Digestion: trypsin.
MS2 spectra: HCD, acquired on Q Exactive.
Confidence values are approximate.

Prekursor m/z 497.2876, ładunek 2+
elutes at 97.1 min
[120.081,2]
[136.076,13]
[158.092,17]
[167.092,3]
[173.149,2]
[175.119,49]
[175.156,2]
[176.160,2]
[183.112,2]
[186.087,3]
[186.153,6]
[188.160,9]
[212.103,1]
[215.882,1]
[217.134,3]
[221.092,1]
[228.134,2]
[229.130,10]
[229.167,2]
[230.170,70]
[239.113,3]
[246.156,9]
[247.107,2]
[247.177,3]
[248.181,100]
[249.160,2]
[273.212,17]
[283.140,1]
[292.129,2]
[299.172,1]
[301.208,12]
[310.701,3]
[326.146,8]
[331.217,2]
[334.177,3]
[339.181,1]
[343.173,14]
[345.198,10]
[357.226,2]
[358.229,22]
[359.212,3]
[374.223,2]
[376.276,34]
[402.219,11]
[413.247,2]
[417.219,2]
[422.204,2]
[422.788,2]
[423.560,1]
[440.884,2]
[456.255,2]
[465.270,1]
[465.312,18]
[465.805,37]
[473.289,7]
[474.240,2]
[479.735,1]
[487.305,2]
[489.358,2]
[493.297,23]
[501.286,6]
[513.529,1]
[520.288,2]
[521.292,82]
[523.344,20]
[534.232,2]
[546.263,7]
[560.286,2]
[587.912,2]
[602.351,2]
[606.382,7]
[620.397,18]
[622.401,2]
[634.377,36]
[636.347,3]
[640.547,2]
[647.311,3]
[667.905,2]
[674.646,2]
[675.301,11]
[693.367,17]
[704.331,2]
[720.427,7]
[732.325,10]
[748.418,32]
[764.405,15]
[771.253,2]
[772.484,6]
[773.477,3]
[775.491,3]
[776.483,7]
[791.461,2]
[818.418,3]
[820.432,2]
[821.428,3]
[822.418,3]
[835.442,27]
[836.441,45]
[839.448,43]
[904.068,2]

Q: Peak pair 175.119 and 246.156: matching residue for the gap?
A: Difference 71.037, in line with alanine (A) (residue mass 71.037).

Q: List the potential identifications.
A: [TMT6plex]-AGYLNAR - 98%

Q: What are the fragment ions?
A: 136.076 = immonium Y; 158.092 = y1-17; 175.119 = y1; 229.130 = y2-17; 230.170 = tag ion; 246.156 = y2; 273.212 = a1; 299.172 = LNA internal; 301.208 = b1; 334.177 = GYL internal; 343.173 = y3-17; 358.229 = b2; 456.255 = y4-17; 493.297 = a3; 521.292 = b3; 606.382 = a4; 634.377 = b4; 636.347 = y5; 693.367 = y6; 720.427 = a5; 748.418 = b5

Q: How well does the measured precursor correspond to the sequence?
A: m/z calculated: 497.2876. Resulting error: 0.0 ppm.

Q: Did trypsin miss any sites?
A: None present.

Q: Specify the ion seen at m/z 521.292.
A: At m/z 521.292 the ion is b3, which denotes the first 3 residues (AGY), charge 1+.